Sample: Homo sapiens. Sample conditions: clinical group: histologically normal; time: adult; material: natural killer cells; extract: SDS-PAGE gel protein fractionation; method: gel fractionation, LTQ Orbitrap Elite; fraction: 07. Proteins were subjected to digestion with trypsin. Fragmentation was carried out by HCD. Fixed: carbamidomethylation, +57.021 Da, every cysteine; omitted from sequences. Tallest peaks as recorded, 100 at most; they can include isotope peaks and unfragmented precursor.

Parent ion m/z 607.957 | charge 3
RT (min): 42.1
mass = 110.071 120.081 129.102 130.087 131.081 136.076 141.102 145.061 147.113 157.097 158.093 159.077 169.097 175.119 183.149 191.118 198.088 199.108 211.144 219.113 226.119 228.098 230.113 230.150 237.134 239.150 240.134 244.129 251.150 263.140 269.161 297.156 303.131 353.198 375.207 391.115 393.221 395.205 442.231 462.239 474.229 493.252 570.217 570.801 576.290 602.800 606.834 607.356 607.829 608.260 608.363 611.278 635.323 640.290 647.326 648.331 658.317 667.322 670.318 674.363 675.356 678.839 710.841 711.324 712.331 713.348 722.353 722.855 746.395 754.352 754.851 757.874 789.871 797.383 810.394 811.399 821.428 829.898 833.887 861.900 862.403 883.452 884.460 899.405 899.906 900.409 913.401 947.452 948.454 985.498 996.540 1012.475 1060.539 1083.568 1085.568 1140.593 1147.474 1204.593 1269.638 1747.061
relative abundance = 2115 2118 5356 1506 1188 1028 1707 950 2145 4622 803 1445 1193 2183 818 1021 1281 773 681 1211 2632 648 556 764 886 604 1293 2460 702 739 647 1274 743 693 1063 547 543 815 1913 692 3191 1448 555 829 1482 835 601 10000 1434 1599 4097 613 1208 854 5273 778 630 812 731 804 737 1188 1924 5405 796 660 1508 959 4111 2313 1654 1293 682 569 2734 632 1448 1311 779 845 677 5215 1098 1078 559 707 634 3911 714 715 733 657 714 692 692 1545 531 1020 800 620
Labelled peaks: y1 175.119, y4 493.252, y5 640.290, y6 711.324, y7 810.394, y8 947.452, y8^2+ 474.229, y9 1060.539, y11 1204.593, y11^2+ 602.800, y12^2+ 667.322, y13^2+ 710.841, y14^2+ 754.352, y15^2+ 789.871, y17^2+ 861.900, b2 157.097, b3 244.129, b11 1012.475, y1-NH3 158.093, y5-CH4SO 576.290, y6-CH4SO 647.326, y7-CH4SO 746.395, y8-CH4SO 883.452, y8-CH4SO^2+ 442.231, y9-CH4SO 996.540, y10-CH4SO 1083.568, y11-CH4SO 1140.593, y11-CH4SO^2+ 570.801, y12-CH4SO 1269.638, y12-CH4SO^2+ 635.323, y12-H2O^2+ 658.317, y13-CH4SO^2+ 678.839, y14-CH4SO^2+ 722.353, y15-CH4SO^2+ 757.874, y17-CH4SO^2+ 829.898, b3-H2O 226.119, b4-H2O 297.156, a2 129.102, internal SA-CO 131.081, internal GS 145.061, internal SA 159.077, internal HV 237.134, internal IH 251.150, internal GSAS 303.131, internal GSIH 395.205, immonium H 110.071, immonium F 120.081, y6-CH4SO isotope 648.331, y6 isotope 712.331, y14-CH4SO^2+ isotope 722.855, y14^2+ isotope 754.851, y7 isotope 811.399, y17^2+ isotope 862.403, y8-CH4SO isotope 884.460, y8 isotope 948.454
Candidate: VGSASSEGSIHVAM[Oxidation]GNFR (confidence 0.99)
Elemental formula: C75H120N24O27S | Theoretical neutral mass: 1820.8475 Da | Matched intensity: 64% | Protein match: RAS protein activator like-3 (RASAL3, Q86YV0) | Protein's organism: Homo sapiens | Residues whose order the peaks leave open: G8-S9, G15-F17